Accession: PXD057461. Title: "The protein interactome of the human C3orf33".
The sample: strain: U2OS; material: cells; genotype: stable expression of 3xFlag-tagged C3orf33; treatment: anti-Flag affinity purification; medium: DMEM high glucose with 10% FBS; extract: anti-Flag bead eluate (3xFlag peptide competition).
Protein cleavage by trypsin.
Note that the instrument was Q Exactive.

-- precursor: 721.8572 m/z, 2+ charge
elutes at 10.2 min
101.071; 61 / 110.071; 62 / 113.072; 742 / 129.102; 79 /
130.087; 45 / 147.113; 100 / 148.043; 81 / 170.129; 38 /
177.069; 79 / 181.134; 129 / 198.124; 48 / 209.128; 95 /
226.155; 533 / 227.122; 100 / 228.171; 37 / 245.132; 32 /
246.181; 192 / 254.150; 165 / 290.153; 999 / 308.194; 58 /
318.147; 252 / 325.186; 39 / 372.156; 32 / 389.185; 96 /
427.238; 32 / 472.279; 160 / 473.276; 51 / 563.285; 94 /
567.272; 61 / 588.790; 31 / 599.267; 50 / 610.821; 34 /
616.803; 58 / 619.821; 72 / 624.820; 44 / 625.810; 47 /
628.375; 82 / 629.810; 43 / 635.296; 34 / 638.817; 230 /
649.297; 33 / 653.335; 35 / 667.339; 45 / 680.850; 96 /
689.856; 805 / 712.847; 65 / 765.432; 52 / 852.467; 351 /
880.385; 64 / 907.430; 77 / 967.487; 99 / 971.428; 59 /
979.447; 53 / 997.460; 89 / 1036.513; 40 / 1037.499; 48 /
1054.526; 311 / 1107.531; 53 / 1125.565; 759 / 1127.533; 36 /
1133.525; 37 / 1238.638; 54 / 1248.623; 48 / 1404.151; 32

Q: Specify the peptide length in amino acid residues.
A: Residue count: 12.

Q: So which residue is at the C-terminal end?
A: Lysine, i.e. K.

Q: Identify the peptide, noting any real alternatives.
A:
#1 (cam)-M(ox)IASDSHRPEVK, probability 90%

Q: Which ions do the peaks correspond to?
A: y1 (147.113); y2 (246.181); y4 (472.279); y5 (628.375); y6 (765.432); y7 (852.467); y8 (967.487); y9 (1054.526); y10 (1125.565); y10^2 (563.285); y11 (1238.638); y11^2 (619.821); b2 (318.147); b3 (389.185); b8 (971.428); b10^2 (599.267); y1-H2O (129.102); y1-NH3 (130.087); y2-H2O (228.171); y9-H2O (1036.513); y9-NH3 (1037.499); y11-H2O^2 (610.821); b2-CH4SO (254.150); b3-CH4SO (325.186); b8-CH4SO (907.430); b10-CH4SO (1133.525); a1 (177.069); a2 (290.153); prec-CH4SO^2 (689.856); prec-H2O^2 (712.847); imm(H) (110.071)

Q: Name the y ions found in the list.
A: y1, y2, y4, y5, y6, y7, y8, y9, y10 and y11.

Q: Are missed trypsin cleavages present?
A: None present.